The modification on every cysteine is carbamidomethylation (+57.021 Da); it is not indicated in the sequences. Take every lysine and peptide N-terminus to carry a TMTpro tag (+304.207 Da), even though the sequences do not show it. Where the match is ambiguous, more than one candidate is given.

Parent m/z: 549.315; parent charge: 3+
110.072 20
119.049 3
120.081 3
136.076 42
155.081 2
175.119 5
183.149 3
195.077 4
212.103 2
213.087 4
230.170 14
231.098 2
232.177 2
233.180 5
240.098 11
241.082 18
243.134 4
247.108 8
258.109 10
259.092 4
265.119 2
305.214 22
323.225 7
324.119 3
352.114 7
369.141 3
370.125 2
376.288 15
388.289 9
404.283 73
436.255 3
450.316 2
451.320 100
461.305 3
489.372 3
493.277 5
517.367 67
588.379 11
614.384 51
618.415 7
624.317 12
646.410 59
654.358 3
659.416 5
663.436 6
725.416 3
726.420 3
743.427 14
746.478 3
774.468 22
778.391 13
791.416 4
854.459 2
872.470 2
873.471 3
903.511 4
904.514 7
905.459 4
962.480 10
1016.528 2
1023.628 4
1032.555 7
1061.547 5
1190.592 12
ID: VLEQEEYK
Conf.: almost certain, 99%
Could also be: none
Mods: only the fixed ones
Molecular formula: C62[13C]14H122N12[15N]4O23
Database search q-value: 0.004
Observed mass: 1644.923 Da
Peptide ends: one end was not made by the enzyme
Assignments:
136.076,Imm-Y
231.098,int EE-CO
240.098,int EQ-H2O
241.082,int EE-H2O
243.134,int LE
258.109,int EQ
259.092,int EE
305.214,whole tag
376.288,a1
404.283,b1
451.320,y1
489.372,a2
517.367,b2
614.384,y2
618.415,a3
646.410,b3
725.416,y3-H2O
743.427,y3
746.478,a4
774.468,b4
854.459,y4-H2O
872.470,y4
903.511,b5
1032.555,b6

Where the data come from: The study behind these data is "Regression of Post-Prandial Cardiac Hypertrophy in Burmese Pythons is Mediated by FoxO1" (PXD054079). Species sampled: Python bivittatus. Sample details: material: heart ventricle tissue; mixed: pooled feeding timepoints (TMT multiplex). Proteins were subjected to digestion with trypsin. Acquired on Q Exactive HF-X. Fragments with a clear isotope pattern were recalculated as singly charged ions.